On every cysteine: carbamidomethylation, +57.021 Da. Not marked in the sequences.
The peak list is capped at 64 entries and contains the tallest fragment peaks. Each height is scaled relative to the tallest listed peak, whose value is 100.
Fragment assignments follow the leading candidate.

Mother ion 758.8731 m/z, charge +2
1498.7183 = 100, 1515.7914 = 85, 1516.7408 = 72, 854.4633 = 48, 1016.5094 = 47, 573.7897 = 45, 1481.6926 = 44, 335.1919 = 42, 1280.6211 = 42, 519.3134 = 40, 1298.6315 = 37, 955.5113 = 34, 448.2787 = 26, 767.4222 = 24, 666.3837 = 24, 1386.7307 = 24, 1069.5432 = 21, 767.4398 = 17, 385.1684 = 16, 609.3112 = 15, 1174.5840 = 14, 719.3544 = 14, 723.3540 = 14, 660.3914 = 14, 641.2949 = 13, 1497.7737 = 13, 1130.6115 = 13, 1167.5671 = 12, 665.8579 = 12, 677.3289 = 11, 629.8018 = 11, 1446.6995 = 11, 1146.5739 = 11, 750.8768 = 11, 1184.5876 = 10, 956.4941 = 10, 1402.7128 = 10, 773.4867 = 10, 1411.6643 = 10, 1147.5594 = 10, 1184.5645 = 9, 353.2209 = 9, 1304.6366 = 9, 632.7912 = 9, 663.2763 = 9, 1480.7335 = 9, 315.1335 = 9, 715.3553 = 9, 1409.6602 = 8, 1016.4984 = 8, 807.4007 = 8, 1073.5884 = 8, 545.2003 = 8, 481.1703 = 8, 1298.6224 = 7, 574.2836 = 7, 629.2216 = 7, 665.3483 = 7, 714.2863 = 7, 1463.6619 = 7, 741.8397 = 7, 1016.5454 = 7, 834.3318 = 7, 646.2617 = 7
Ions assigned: 335.1919: y3, 448.2787: y4, 519.3134: y5, 666.3837: y6, 767.4222: y7, 854.4633: y8, 955.5113: y9, 1069.5432: y10, 1184.5876: y11, 1298.6224: y12, 723.3540: y13^2+, 663.2763: b6, 1167.5671: y11-17, 1280.6211: y12-18, 641.2949: y12-17^2+, 545.2003: b5-17, 834.3318: b8-17
Call: AFNDNTSTFAITSK 99%
Mods: none
Molecular formula: C66H101N17O24
Precursor mass error: +7.3 ppm
Explained intensity: 31%
Bonds covered: 11 of 13
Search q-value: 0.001
Protein: Tail fiber protein (A0A6M4BD05)
Position in protein: 95-108
Neutral mass: 1515.732 Da
Termini: one end was not made by the enzyme

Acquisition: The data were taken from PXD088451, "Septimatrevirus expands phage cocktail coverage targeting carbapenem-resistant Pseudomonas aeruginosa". The peptides come from proteins digested with trypsin. Run on timsTOF HT.